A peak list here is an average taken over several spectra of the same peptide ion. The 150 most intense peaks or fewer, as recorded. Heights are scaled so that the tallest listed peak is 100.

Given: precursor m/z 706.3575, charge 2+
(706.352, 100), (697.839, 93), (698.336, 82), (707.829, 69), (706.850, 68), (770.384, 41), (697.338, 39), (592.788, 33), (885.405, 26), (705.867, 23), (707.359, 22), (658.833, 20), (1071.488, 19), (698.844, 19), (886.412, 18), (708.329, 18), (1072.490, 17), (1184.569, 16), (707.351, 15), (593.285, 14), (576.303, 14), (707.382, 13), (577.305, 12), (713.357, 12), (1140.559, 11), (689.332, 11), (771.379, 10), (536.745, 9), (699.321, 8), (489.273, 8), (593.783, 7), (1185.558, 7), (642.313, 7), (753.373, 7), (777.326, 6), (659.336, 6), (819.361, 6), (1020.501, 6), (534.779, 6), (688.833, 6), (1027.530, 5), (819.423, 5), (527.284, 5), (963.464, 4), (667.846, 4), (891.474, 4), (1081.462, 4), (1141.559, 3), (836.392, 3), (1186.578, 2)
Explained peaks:
  489.273 y5
  527.284 b4
  576.303 y6
  592.788 y11^2
  593.285 y11^2 M+1
  593.783 y11^2 M+2
  642.313 b5
  697.338 precursor-18^2
  697.839 precursor-17^2
  698.336 precursor-17^2 M+1
  698.844 precursor-17^2 M+2
  699.321 b6
  706.352 precursor^2
  706.850 precursor^2 M+1
  707.351 precursor^2 M+2
  707.359 precursor^2 M+2
  713.357 y7
  770.384 y8
  771.379 y8 M+1
  819.361 b7-17
  836.392 b7
  885.405 y9
  886.412 y9 M+1
  1071.488 y10
  1072.490 y10 M+1
  1184.569 y11
  1185.558 y11 M+1
  1186.578 y11 M+2
Suggested sequence: QVIWDGHSGSIGR
How sure: secure, 99%
PTMs: none | Theoretical neutral mass: 1410.7004 Da | Backbone bonds with an ion: 7 of 12 | Order not fixed by the main ion series: Q1-V2, G9-R13

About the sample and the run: Species sampled: Zea mays. Fragmentation = CID.